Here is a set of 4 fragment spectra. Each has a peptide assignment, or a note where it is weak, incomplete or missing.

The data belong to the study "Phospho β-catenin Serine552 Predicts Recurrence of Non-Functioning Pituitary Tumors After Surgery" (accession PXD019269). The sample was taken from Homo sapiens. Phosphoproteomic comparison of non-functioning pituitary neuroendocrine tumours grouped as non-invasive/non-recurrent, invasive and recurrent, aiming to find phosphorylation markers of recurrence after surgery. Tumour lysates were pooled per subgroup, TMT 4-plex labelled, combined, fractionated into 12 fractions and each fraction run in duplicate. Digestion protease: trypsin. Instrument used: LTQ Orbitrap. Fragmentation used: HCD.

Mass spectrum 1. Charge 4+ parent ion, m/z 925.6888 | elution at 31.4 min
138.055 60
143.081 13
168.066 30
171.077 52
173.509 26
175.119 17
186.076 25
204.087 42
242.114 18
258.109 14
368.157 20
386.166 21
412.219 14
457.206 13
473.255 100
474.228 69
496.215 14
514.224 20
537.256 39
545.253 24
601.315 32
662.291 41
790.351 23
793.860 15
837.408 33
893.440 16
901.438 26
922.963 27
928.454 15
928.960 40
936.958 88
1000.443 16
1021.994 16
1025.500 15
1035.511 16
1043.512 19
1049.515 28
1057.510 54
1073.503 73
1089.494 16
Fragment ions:
ion	m/z
b3	473.255
y10	1057.510
y6	662.291
b5	601.315
y7	790.351
y1	175.119
Suggested sequence: [+229.1629]-GAN[+0.9840]GAPGNDGAK[+229.1629]GDAGAPGAPGS[+79.9663]QGAPGLQGM[+15.9949]PGER (confidence 30%); else [+229.1629]-GANGAPGNDGAK[+229.1629]GDAGAPGAPGS[+79.9663]QGAPGLQGMP[+15.9949]GER as its M+1 isotope (confidence 30%); else none of these (confidence 40%)

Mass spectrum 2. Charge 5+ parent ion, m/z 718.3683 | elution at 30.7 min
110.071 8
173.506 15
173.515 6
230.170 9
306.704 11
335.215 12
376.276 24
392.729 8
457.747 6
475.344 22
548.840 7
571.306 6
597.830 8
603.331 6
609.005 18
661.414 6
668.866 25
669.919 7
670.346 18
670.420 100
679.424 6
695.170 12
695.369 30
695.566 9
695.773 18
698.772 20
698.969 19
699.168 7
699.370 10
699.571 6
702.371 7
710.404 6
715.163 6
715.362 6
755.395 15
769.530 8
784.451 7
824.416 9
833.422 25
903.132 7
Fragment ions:
ion	m/z
b16-H3PO4++	833.422
y1	376.276
y2	475.344
parent-H3PO4^5	698.772
parent-H3PO4^5 13C	698.969
y13+++	609.005
b12++	670.346
b14++	755.395
y4++	335.215
y3++	306.704
parent-H3PO4^5 13C3	699.370
cleaved tag	230.170
y5++	392.729
Imm-H	110.071
parent-H3PO4^5 13C2	699.168
y5	784.451
b7++	457.747
Suggested sequence: [+229.1629]-GEAAAERPGEAAVAS[+79.9663]SPSK[+229.1629]ANGQEN[+0.9840]GHVK[+229.1629] (confidence 75%); else [+229.1629]-GEAAAERPGEAAVASS[+79.9663]PSK[+229.1629]ANGQENGHVK[+229.1629] as its M+1 isotope (confidence 10%); else none of these (confidence 15%)

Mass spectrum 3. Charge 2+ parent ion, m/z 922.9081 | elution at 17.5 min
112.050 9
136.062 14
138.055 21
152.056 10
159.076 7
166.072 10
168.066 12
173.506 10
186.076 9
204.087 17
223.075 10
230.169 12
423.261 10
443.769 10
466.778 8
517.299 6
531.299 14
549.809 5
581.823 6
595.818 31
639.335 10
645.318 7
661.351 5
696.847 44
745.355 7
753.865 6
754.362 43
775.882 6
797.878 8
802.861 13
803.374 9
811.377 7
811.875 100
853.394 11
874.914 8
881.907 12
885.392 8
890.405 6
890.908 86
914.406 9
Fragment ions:
ion	m/z
b10++	811.875
parent-CH4SO++	890.908
b8++	696.847
b9++	754.362
b6++	595.818
cleaved tag	230.169
y2	223.075
b7++	639.335
b11++	885.392
y2-CH4SO	159.076
b9-H2O++	745.355
Suggested sequence: [+229.1629]-K[+229.1629]EESEESDDDM[+15.9949]G (confidence 99%)
PTMs: a TMT 6/10/11-plex tag on the N-terminus, a TMT 6/10/11-plex tag on K1 and oxidation on M11

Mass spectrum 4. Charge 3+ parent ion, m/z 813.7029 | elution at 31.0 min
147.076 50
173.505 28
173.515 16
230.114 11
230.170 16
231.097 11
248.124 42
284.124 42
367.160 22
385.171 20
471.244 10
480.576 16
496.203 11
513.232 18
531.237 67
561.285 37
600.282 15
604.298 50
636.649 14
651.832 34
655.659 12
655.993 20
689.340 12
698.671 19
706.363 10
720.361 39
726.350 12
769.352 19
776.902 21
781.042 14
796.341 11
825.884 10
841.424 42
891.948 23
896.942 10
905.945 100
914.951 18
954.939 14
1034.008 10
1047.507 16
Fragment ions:
ion	m/z
b12-H3PO4++	905.945
y5	531.237
y1	147.076
y2	248.124
b11-H3PO4++	841.424
int EPG	284.124
b9-H3PO4++	720.361
b8-H3PO4++	651.832
b10-H3PO4++	776.902
int PGET	385.171
b9++	769.352
y5-H2O	513.232
b15-H3PO4++	1047.507
cleaved tag	230.170
b4-H3PO4	600.282
b12++	954.939
parent-H3PO4+++	781.042
y2-H2O	230.114
y2-NH3	231.097
b10++	825.884
Suggested sequence: [+229.1629]-GEDS[+79.9663]SEEK[+229.1629]HLEEPGETQ (confidence 70%); else [+229.1629]-GEDSS[+79.9663]EEK[+229.1629]HLEEPGETQ (confidence 25%)
Too few site-determining ions to place the modification firmly.